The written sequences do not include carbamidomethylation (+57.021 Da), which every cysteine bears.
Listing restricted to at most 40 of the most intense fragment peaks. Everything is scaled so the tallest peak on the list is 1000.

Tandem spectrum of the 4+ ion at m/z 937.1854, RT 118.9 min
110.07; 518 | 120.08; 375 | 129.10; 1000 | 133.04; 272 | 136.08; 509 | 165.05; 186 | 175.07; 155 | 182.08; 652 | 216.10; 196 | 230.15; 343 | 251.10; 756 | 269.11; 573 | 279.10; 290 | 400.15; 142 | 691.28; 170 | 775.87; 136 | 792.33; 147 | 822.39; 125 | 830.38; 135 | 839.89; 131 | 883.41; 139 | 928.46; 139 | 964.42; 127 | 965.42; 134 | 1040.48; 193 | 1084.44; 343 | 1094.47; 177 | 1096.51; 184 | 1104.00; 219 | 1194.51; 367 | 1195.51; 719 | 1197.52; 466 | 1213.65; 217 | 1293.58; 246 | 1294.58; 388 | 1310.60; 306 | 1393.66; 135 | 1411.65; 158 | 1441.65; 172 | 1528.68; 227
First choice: DYFGAHTYELLTKPGEFIHTNWTGHGGSVSSSSY, very likely, 90%
Formula: C170H237N43O54
Theoretical neutral mass: 3744.7121 Da
Cleavages seen: 10 of 33
Source protein: 6-phosphogluconate dehydrogenase, decarboxylating (Pgd, Q9DCD0)
Position in protein: 448-481
Observed mass: 3744.712 Da
Ions assigned: 110.07: imm(H), 120.08: imm(F), 136.08: imm(Y), 175.07: int(SS), 182.08: y1, 216.10: int(TN), 230.15: int(TK), 251.10: a2, 269.11: y2, 279.10: b2, 691.28: b6, 792.33: b7, 1084.44: b9, 1104.00: y21^2, 1197.52: b10, 1310.60: b11, 1411.65: b12

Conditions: Source species: Mus musculus. The peptides come from proteins digested with trypsin. Instrument: Orbitrap Exploris 480, HCD.